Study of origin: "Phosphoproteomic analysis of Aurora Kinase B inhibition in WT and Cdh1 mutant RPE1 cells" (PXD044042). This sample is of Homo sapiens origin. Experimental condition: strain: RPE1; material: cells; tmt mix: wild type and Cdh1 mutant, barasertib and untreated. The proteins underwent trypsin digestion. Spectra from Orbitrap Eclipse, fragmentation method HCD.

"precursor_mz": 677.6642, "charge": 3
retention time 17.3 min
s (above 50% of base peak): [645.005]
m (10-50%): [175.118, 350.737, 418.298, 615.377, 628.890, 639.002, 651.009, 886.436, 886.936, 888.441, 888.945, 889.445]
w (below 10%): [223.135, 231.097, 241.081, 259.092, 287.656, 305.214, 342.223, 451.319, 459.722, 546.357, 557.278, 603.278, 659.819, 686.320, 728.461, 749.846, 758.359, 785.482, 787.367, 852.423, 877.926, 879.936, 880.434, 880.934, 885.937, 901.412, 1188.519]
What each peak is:
175.118 y1
223.135 y3(2+)
287.656 y4(2+)
459.722 y7(2+)
603.278 y10(2+)
659.819 y11(2+)
418.298 b1
546.357 b2
557.278 y4-NH3
686.320 y5-NH3
787.367 y6-NH3
901.412 y7-NH3
1188.519 y10-NH3
758.359 y13-H3PO4(2+)
615.377 b3-H3PO4
728.461 b4-H3PO4
785.482 b5-H3PO4
645.005 p-H3PO4(3+)
231.097 internal TE
241.081 internal EE-H2O
259.092 internal EE
305.214 cleaved tag
Peptide: [TMTpro]-LQS[Phospho]IGTENTEENRR
Posterior probability: 99%
Elemental formula: C73[13C]7H137N24[15N]2O33P | Explained intensity: 52% | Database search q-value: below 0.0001 | Source protein: Fructose-bisphosphate aldolase A (ALDOA, P04075) | Organism: Homo sapiens | Stretches of unproven order: G5-E7, N8-E10, N12-R13